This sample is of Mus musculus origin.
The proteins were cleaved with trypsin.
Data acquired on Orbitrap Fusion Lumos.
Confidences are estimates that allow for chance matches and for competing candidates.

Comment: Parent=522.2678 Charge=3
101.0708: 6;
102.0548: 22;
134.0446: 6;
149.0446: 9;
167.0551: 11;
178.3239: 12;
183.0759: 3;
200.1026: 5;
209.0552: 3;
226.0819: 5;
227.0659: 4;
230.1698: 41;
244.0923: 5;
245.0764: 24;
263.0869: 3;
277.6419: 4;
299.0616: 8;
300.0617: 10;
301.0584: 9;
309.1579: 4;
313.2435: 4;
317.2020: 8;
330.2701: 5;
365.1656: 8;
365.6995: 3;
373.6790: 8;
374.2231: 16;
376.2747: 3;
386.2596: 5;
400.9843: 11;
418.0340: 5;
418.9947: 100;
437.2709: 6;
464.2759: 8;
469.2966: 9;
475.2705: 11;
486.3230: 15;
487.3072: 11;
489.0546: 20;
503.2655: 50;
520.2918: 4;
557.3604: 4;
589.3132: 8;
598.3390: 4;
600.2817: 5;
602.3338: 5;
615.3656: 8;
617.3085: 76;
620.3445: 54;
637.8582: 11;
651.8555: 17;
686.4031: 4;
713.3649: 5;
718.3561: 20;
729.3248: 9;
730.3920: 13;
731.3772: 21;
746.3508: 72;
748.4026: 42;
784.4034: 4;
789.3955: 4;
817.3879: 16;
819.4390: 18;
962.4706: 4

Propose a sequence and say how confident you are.
(tmt)-SGENEAQK(tmt)ED (very strong)

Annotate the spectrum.
101.0708: Q immonium, 102.0548: E immonium, 134.0446: y1, 200.1026: internal AQ, 226.0819: internal EN-18, 230.1698: cleaved tag, 244.0923: internal EN, 245.0764: y2-18, 263.0869: y2, 317.2020: b1, 365.6995: y4-18^2, 374.2231: b2, 469.2966: internal K(tmt)E-18, 475.2705: a3, 486.3230: internal QK(tmt), 487.3072: internal K(tmt)E, 503.2655: b3, 557.3604: internal AQK(tmt), 589.3132: a4, 600.2817: b4-17, 602.3338: y3-18, 615.3656: internal QK(tmt)E, 617.3085: b4, 620.3445: y3, 651.8555: b8^2, 686.4031: internal EAQK(tmt), 718.3561: a5, 729.3248: b5-17, 730.3920: y4-18, 731.3772: y4-17, 746.3508: b5, 748.4026: y4, 789.3955: a6, 817.3879: b6, 819.4390: y5

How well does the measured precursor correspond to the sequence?
Expected m/z 522.2667; deviation +2.1 ppm.

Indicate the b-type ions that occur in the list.
b1, b2, b3, b4, b5, b6 and b8.